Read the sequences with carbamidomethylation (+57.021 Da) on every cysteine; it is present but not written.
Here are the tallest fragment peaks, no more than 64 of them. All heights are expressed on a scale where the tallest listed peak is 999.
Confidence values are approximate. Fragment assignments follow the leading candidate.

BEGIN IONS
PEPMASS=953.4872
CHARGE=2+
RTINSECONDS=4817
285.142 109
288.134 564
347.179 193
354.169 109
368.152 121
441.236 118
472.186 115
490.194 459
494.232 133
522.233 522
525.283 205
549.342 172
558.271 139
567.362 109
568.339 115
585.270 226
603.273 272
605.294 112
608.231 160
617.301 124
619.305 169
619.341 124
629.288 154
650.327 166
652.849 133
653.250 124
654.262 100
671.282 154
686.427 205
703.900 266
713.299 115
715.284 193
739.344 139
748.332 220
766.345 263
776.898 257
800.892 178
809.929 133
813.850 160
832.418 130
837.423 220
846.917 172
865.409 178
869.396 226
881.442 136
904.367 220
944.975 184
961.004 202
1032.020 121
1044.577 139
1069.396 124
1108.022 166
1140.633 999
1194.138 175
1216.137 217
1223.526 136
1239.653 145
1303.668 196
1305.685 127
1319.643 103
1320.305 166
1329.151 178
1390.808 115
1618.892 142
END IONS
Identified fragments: 1140.633 y10, 1303.668 y11 +Y, 809.929 y14++ +SDI, 288.134 b2 +TW, 490.194 b4 +SD, 603.273 b5 +I, 766.345 b6 +Y, 472.186 b4-H2O, 585.270 b5-H2O, 748.332 b6-H2O, 944.975 parent-NH3++
Ranked matches:
1. TWSDIYPLSFSYVISK, fairly high
Chemical formula: C92H132N18O26 | Calculated monoisotopic mass: 1904.9560 Da | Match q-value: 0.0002 | Residues whose order the peaks leave open: T1-W2, S3-D4, P7-K16

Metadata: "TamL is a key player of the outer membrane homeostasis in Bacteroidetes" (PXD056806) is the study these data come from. Species: Flavobacterium johnsoniae. Conditions of this sample: medium: CYE medium. The proteins had been digested by trypsin. What were the spectra measured on? timsTOF Pro.